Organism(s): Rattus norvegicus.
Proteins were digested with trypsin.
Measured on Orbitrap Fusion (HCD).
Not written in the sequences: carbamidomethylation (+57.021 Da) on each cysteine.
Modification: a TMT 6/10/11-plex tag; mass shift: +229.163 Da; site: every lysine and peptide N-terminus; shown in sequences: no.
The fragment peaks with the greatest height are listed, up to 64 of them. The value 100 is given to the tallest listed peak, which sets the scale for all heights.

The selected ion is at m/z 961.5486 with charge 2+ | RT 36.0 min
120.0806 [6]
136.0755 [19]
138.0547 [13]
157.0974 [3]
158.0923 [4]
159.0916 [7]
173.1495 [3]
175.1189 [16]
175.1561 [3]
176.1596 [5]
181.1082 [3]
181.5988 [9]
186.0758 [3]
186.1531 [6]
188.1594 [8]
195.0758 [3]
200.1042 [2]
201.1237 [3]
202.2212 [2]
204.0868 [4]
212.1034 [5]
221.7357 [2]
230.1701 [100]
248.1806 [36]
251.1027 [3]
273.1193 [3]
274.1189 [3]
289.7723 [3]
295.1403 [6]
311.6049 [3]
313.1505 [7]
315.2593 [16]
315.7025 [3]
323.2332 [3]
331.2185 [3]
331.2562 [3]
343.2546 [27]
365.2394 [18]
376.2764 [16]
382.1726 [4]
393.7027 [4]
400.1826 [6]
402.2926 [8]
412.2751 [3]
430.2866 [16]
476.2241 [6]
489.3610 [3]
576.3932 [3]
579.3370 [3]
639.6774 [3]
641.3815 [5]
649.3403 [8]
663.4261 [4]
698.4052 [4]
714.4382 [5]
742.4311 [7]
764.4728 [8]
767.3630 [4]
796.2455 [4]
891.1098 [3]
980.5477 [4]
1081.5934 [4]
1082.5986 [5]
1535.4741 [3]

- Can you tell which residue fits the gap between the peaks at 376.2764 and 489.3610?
  They sit 113.0846 apart, and that matches leucine or isoleucine (L/I) (residue mass 113.0841).

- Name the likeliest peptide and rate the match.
  LSPNTVTSETSSLK, 0.99

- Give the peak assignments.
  [(230.1701, "tag ion"), (295.1403, "int PNT-H2O"), (313.1505, "int PNT"), (315.2593, "a1"), (343.2546, "b1"), (376.2764, "y1"), (400.1826, "int SPNT"), (402.2926, "a2"), (412.2751, "b2-H2O"), (430.2866, "b2"), (489.3610, "y2"), (576.3932, "y3"), (641.3815, "b4"), (663.4261, "y4"), (714.4382, "a5"), (742.4311, "b5"), (764.4728, "y5"), (980.5477, "y7"), (1081.5934, "y8"), (1082.5986, "y8+i")]

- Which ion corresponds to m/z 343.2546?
  The peak at m/z 343.2546 is the ion b1, which here means the first residue (L), charge 1+.

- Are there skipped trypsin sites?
  Zero.